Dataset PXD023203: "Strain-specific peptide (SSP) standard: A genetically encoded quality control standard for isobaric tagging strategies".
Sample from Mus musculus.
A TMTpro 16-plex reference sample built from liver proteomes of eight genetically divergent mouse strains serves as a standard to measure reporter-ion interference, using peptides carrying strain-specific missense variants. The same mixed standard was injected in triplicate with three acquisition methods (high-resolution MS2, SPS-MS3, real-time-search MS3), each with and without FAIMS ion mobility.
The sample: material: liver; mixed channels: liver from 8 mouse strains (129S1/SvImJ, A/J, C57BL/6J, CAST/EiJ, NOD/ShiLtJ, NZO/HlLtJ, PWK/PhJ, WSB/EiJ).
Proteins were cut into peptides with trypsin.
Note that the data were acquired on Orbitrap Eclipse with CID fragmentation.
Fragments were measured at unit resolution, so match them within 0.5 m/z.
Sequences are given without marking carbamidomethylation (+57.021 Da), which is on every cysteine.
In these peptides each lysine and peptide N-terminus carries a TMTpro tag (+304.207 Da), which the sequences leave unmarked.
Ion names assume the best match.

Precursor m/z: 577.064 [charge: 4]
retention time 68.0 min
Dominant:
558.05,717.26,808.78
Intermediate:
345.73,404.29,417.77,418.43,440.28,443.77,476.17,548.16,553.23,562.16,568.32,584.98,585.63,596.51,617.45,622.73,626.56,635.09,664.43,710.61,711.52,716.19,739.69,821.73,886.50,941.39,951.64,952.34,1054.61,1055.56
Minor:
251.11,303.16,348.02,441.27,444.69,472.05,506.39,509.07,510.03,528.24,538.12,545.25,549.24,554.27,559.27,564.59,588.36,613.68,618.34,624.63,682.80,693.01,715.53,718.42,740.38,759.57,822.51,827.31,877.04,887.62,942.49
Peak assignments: 303.16 = y2 | 345.73 = y5++ | 404.29 = b1 | 440.28 = y3 | 441.27 = y3 isotope | 443.77 = y7++ | 548.16 = y13+++ | 553.23 = y4 | 554.27 = y4 isotope | 558.05 = y9++ | 584.98 = b12+++ | 596.51 = b7++ | 622.73 = b13+++ | 626.56 = y10++ | 664.43 = b3 | 682.80 = y11++ | 710.61 = b9++ | 808.78 = b11++ | 821.73 = y13++ | 877.04 = b12++ | 886.50 = y7 | 887.62 = y7 isotope | 941.39 = b5 | 942.49 = b5 isotope | 951.64 = y15++ | 1054.61 = b6 | 1055.56 = b6 isotope
ID: VPYYNIHPMPVHLHQR (confident)
Modified residues: only the fixed ones
Explained intensity: 63%
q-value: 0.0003
Protein match: GDH/6PGL endoplasmic bifunctional protein (H6pd, Q8CFX1)
Precursor neutral mass: 2304.227 Da